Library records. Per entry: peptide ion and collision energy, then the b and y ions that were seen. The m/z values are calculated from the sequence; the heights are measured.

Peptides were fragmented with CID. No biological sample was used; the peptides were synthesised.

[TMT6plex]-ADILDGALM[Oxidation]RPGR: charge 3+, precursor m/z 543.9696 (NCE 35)
329.193 10 y3
416.234 20 b2
437.240 100 y8(2+)
529.318 20 b3
607.837 20 y11(2+)
728.395 10 b12(2+)
757.429 90 b5
885.488 10 b7

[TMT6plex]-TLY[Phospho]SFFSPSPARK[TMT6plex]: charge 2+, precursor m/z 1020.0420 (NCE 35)
376.276 1 y1
700.467 2 y4
832.408 1 b12(2+)
884.552 5 y6
921.432 1 b5
971.584 100 y7
1068.500 2 b6
1118.652 1 y8

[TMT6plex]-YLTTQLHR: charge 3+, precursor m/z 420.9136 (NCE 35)
156.593 8 y2(2+)
175.119 64 y1
213.135 10 y3(2+)
277.164 10 y4(2+)
312.178 74 y2
327.688 46 y5(2+)
378.212 13 y6(2+)
393.234 26 b1
425.262 36 y3
434.754 8 y7(2+)
506.318 67 b2
553.320 100 y4
607.365 64 b3
654.368 26 y5
708.413 21 b4
755.416 3 y6
836.472 18 b5
949.556 5 b6

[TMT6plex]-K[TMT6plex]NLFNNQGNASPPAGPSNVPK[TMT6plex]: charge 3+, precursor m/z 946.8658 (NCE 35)
376.276 4 y1
473.328 45 y2
572.397 5 y3
595.358 2 b6(2+)
686.440 4 y4
773.472 2 y5
780.438 29 b10(2+)
823.954 100 b11(2+)
825.444 89 y15(2+)
870.525 20 y6
927.546 20 y7
956.526 5 b14(2+)
961.624 4 b4
985.036 11 b15(2+)
998.583 5 y8
1075.666 4 b5
1077.079 2 b17(2+)
1095.636 18 y9
1126.585 2 y20(2+)
1189.709 2 b6
1192.689 71 y10
1279.721 11 y11
1317.768 4 b7
1350.758 2 y12
1488.832 4 b9
1559.870 7 b10
1646.901 47 b11

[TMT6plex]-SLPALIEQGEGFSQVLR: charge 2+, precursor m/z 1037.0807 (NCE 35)
317.202 12 b1
387.271 1 y3
430.286 36 b2
496.762 1 y9(2+)
515.330 2 y4
527.339 3 b3
598.376 20 b4
602.362 5 y5
711.460 29 b5
749.430 3 y6
806.452 34 y7
822.441 4 y15(2+)
824.544 27 b6
878.983 4 y16(2+)
935.495 5 y8
953.587 24 b7
992.516 24 y9
1081.646 9 b8
1120.575 24 y10
1138.667 3 b9
1249.617 39 y11
1267.710 18 b10
1324.731 3 b11
1362.701 29 y12
1471.799 4 b12
1475.785 14 y13
1546.822 5 y14
1558.831 2 b13
1643.875 100 y15
1686.890 2 b14
1756.959 9 y16
1785.958 3 b15
1899.042 6 b16

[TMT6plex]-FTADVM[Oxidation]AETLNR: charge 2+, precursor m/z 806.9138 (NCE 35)
377.239 13 b1
478.286 9 b2
503.294 24 y4
549.323 9 b3
632.336 2 y5
664.350 100 b4
703.373 5 y6
763.419 13 b5
850.409 3 y7
910.454 5 b6
949.477 36 y8
981.491 3 b7
1064.504 5 y9
1110.534 12 b8
1135.541 4 y10
1211.582 2 b9
1236.589 10 y11
1324.666 2 b10
1438.708 4 b11

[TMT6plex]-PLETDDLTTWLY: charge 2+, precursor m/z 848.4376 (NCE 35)
295.165 22 y2
481.245 22 y3
582.292 11 y4
683.340 22 y5
1013.535 33 b7
1114.583 44 b8
1215.631 100 b9
1401.710 56 b10

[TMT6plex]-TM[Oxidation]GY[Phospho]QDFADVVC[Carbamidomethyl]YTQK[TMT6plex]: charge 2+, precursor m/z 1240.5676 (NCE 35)
376.276 16 y1
478.253 4 b2
504.334 14 y2
535.275 2 b3
605.382 21 y3
768.445 22 y4
778.304 4 b4
787.890 1 y11(2+)
906.363 7 b5
928.476 77 y5
1001.945 1 y14(2+)
1021.390 64 b6
1027.544 47 y6
1075.462 2 y15(2+)
1126.613 100 y7
1168.458 81 b7
1241.640 4 y8
1312.677 20 y9
1354.522 54 b9
1453.591 16 b10
1459.745 84 y10
1552.659 24 b11
1574.772 11 y11
1702.831 5 y12
1712.690 4 b12
1875.753 3 b13
1945.860 1 y13